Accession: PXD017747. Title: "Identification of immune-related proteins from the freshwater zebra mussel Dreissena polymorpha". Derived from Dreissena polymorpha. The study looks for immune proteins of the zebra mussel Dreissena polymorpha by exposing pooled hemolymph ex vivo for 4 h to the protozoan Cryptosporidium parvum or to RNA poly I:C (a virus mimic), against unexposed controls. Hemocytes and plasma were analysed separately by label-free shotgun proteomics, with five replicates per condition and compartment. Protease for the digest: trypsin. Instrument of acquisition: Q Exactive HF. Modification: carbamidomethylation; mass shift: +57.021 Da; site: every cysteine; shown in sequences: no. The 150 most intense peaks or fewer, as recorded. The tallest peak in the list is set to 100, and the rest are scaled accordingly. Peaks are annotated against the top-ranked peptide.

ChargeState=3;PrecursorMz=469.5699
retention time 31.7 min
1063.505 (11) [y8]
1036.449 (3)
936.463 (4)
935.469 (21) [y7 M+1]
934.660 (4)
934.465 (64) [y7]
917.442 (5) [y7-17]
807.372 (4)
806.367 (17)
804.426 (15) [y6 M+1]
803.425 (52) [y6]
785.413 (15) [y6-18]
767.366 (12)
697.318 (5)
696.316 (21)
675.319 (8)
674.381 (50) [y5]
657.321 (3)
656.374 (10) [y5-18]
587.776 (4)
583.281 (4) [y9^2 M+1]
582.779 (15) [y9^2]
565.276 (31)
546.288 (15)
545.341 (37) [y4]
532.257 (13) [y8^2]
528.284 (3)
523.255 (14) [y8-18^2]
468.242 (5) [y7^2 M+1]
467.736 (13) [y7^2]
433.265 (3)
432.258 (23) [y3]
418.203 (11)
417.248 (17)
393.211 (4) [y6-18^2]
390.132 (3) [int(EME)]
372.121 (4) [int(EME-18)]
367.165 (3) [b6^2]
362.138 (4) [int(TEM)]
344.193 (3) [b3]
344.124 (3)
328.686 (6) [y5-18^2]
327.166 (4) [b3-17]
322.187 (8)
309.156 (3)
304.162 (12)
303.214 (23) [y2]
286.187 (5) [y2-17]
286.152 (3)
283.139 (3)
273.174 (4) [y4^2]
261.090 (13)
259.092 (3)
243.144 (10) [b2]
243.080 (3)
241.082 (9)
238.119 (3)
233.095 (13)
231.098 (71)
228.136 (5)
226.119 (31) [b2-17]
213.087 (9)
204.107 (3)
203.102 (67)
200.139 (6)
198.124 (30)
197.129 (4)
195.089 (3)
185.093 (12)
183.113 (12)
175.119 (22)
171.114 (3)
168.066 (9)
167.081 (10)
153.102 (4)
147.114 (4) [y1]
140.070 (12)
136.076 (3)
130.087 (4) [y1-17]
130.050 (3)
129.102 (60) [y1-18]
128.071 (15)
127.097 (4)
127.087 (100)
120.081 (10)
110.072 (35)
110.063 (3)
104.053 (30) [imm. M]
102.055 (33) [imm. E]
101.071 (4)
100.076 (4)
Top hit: AK(+43.01)TEMEELERK
Posterior probability: 0.80
Also possible: (+43.01)-AKTEMEELERK - 0.10
Protein match: Myosin motor domain-containing protein (DPMN_026642, A0A9D4RDQ0)
Residues: 764-774
Taxon: Dreissena polymorpha